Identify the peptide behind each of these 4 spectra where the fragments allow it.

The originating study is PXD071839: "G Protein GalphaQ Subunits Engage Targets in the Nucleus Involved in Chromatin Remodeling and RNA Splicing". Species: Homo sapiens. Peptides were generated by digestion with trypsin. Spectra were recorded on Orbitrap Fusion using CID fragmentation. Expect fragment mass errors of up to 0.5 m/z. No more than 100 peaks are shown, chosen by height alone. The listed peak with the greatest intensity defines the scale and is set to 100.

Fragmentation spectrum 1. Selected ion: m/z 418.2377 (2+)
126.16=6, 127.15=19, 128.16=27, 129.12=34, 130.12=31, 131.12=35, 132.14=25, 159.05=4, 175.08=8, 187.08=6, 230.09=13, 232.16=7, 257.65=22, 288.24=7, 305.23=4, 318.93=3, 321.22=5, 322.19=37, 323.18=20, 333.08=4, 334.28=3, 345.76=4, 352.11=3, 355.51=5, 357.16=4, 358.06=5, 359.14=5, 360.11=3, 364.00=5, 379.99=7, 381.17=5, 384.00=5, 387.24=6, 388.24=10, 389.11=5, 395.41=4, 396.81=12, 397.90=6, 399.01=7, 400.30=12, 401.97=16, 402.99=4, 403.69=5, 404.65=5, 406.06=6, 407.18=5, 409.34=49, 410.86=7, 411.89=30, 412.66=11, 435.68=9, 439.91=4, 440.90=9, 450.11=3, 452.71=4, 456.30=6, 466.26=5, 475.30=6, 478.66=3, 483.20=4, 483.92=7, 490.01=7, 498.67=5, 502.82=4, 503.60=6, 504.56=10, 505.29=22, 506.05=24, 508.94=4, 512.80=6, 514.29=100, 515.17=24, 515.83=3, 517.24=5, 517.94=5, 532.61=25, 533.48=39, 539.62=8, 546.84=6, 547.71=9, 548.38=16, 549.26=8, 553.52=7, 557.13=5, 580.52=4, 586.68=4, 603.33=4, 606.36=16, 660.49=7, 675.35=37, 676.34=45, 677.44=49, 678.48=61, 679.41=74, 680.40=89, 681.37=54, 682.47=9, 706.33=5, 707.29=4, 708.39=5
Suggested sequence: (+42.01)-SGTFLIR
Assignment confidence: weak, 50%
Observed mass: 834.461 Da
Matched peaks:
175.08 y1
706.33 y6
187.08 b2
159.05 a2
548.38 y4 or b5
409.34 parent-H2O++

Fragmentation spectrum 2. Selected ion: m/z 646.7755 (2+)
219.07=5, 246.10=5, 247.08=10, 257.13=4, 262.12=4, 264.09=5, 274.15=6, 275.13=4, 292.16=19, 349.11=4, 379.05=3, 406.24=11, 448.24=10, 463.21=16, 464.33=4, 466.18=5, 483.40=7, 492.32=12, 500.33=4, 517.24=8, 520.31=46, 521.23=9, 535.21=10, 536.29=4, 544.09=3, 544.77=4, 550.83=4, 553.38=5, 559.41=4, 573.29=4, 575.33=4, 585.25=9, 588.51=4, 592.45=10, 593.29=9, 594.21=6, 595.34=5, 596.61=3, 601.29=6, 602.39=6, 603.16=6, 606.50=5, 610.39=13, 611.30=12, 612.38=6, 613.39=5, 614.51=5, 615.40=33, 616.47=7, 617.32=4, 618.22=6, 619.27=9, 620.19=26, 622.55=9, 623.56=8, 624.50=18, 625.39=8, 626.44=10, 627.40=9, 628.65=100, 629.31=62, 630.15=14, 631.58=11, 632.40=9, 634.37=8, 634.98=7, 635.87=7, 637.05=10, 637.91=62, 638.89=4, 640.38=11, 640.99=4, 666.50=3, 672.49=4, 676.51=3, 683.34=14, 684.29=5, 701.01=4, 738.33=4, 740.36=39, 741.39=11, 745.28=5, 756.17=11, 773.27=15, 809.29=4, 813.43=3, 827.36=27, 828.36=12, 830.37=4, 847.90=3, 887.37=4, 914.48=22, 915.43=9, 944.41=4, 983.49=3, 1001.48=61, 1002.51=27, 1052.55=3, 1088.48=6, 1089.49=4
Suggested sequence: none found
Observed mass: 1291.536 Da

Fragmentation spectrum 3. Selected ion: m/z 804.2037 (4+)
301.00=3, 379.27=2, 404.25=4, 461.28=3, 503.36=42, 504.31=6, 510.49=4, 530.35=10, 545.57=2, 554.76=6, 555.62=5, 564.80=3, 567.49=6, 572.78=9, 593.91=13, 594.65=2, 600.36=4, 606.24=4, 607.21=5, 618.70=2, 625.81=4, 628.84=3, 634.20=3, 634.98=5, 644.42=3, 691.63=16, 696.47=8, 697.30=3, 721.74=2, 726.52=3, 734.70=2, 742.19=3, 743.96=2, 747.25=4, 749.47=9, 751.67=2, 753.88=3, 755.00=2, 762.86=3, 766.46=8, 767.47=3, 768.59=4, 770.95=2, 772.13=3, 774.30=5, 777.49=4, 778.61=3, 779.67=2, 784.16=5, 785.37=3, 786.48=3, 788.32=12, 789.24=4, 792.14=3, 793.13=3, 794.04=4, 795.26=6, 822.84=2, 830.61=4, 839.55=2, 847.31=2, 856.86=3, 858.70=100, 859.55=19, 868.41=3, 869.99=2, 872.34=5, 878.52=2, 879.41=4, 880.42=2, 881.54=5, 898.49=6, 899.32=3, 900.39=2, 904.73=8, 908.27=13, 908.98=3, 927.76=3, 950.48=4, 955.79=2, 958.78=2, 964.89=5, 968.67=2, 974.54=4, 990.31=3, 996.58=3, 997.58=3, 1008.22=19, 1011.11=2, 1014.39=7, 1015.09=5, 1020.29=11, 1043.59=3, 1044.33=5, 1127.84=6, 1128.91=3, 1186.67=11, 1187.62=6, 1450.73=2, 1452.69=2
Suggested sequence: (+304.21)-VVPPPSSC(+57.02)ASLVPK(+304.21)PPPNHEQVLR
Assignment confidence: very strong, 99%
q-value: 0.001
Species: Homo sapiens
Observed mass: 3212.786 Da
Matched peaks:
644.42 y5
1186.67 y10
593.91 y10++
858.70 y12++
572.78 y12+++
908.27 y13++
1008.22 y15++
696.47 y16+++
749.47 y17+++
404.25 b1
503.36 b2
600.36 b3
881.54 b6
968.67 b7
974.54 y8-H2O
504.31 b2 iso1
1187.62 y10 iso1

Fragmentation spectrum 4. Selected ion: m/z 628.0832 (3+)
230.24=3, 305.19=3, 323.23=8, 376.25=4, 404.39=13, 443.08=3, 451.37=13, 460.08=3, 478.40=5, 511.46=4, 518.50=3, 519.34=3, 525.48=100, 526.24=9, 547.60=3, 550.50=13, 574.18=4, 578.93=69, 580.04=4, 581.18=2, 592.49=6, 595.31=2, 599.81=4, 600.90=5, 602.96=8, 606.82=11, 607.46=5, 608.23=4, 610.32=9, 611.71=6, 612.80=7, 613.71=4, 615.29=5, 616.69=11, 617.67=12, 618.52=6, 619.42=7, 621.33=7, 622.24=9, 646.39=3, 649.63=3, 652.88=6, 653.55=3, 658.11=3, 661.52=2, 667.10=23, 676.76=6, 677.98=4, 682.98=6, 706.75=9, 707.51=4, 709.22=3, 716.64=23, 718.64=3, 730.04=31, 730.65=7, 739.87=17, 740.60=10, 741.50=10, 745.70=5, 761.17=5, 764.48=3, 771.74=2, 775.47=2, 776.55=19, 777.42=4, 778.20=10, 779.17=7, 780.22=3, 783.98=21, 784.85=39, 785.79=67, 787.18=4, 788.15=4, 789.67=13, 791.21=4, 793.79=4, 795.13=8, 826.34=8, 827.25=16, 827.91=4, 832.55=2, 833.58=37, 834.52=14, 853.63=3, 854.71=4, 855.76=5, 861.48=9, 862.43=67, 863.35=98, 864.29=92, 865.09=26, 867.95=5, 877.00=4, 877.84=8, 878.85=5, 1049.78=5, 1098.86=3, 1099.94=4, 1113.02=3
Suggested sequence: (+304.21)-VNVK(+304.21)PSVVK(+304.21)
Assignment confidence: strong, 90%
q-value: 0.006
Species: Homo sapiens
Observed mass: 1881.228 Da
Matched peaks:
451.37 y1
550.50 y2
649.63 y3
833.58 y5
739.87 y8++
404.39 b1
518.50 b2
1049.78 b4
525.48 b4++
617.67 b6++
667.10 b7++
716.64 b8++
622.24 parent-H2O+++
834.52 y5 iso1